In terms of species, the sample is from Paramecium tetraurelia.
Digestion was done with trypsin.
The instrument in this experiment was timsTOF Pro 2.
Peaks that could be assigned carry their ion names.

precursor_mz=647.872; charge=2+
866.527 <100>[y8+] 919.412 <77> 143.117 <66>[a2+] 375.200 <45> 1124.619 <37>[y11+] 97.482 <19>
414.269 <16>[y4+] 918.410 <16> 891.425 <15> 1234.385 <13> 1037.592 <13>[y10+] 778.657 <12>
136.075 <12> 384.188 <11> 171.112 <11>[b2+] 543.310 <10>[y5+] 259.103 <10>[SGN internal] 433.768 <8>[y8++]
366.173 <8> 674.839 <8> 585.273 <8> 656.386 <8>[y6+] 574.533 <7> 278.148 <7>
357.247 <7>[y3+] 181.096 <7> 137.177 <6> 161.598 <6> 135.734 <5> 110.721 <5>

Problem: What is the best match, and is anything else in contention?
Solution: GISGNPLIEGPLK (0.99)

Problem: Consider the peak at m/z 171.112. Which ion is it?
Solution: m/z 171.112 is identified as b2+, representing the first 2 residues (GI), charge 1+.